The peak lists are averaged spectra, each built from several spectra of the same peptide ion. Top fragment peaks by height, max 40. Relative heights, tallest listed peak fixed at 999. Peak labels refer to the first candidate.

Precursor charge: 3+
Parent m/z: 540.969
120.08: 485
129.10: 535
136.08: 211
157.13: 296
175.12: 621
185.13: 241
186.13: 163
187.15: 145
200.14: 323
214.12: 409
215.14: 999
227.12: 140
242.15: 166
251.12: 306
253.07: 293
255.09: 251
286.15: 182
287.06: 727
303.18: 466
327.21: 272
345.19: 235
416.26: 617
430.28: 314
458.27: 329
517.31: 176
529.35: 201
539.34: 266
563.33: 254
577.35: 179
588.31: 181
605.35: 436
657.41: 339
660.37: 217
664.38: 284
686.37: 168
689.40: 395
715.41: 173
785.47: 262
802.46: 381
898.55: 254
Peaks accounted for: 136.08 (imm(Y)) | 175.12 (y1) | 345.19 (y6++) | 458.27 (y8-H2O++) | 689.40 (y6) | 785.47 (y7-NH3) | 802.46 (y7)
Ranking: {"KPIYWMLSEVAKR": 0.90}
PTMs: none | Elemental formula: C76H121N19O18S | Calculated mass: 1619.8858 Da | Backbone bonds with an ion: 3 of 12 | Protein: Probable dimethyl sulfoxide reductase chain YnfF (ynfF, P77783) | Protein's organism: Escherichia coli | Order taken from the database: K1-M6, S8-K12

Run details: organism=Escherichia coli. MS2 fragmentation method: HCD.